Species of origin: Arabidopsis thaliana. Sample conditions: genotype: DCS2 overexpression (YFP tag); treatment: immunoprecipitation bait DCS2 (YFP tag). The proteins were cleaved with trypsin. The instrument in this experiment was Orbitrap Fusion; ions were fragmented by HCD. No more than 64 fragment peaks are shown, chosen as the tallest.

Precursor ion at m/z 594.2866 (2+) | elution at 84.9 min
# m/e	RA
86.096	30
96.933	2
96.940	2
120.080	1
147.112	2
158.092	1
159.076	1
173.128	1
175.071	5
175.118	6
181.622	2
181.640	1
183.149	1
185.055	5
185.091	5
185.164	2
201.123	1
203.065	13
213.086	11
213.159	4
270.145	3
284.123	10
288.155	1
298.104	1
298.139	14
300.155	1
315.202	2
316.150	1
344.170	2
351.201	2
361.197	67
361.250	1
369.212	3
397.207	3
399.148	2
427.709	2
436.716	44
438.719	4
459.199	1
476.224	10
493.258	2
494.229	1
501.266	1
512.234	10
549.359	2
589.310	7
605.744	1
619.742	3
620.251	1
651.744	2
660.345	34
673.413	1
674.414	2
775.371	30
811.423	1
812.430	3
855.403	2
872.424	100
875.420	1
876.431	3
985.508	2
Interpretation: DSLPDAIDWR (prob. 0.99)
PTMs: none; Molecular formula: C52H78N14O18; Calculated mass: 1186.5619 Da; Precursor error: -2.7 ppm; Observed mass: 1186.559 Da
Annotation:
| m/z | ion |
|---|---|
| 86.096 | imm(L/I) |
| 158.092 | y1-17 |
| 173.128 | SL-28 internal |
| 175.071 | a2 |
| 175.118 | y1 |
| 185.055 | b2-18 |
| 185.091 | PD-28 internal |
| 201.123 | SL internal |
| 203.065 | b2 |
| 213.086 | PD internal |
| 284.123 | PDA internal |
| 288.155 | a3 |
| 298.139 | b3-18 |
| 300.155 | DAI internal |
| 316.150 | b3 |
| 344.170 | y2-17 |
| 361.197 | y2 |
| 397.207 | LPDA internal |
| 427.709 | y7-18^2+ |
| 436.716 | y7^2+ |
| 459.199 | y3-17 |
| 476.224 | y3 |
| 493.258 | y8^2+ |
| 512.234 | PDAID internal |
| 589.310 | y4 |
| 660.345 | y5 |
| 775.371 | y6 |
| 855.403 | y7-17 |
| 872.424 | y7 |
| 985.508 | y8 |